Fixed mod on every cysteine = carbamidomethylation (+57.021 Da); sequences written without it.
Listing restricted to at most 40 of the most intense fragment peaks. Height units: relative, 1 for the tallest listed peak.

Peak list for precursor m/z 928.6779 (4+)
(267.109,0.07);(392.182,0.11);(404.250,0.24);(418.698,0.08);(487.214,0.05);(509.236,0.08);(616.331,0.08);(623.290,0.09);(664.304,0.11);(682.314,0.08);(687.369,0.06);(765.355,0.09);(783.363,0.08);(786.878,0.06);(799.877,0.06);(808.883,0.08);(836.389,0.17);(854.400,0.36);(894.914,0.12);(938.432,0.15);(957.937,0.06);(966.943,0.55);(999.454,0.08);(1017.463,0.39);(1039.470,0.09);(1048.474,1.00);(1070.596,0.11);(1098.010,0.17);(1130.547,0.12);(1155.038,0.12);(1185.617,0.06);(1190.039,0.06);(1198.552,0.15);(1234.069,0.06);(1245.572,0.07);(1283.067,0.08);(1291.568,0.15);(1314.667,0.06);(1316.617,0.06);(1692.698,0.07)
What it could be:
* E(+14.02)HSNSITAYIDASNVYGSSEEEEDNLRAPDGSLK (0.50)
Precursor neutral mass: 3710.682 Da
Fragment annotation: 392.182 = b7++, 404.250 = y4, 418.698 = b8-H2O++, 509.236 = b9++, 616.331 = y6, 623.290 = b11++, 664.304 = b6-H2O, 682.314 = b6, 687.369 = y7, 765.355 = b7-H2O, 783.363 = b7, 786.878 = y14++, 799.877 = b15-H2O++, 808.883 = b15++, 836.389 = b8-H2O, 854.400 = b8, 894.914 = y16++, 938.432 = y17++, 957.937 = y18-H2O++, 966.943 = y18++, 999.454 = b9-H2O, 1017.463 = b9, 1039.470 = y19-H2O++, 1048.474 = y19++, 1070.596 = y10, 1098.010 = y20++, 1130.547 = b10, 1155.038 = y21++, 1185.617 = y11, 1190.039 = y22-NH3++, 1198.552 = y22++, 1234.069 = y23++, 1245.572 = b11, 1283.067 = y24-NH3++, 1291.568 = y24++, 1314.667 = y12, 1316.617 = b12

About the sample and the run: Sample from Pocillopora acuta. Enzymatic digestion was performed using trypsin. Peptides were fragmented with HCD and the spectra were recorded on Q Exactive HF.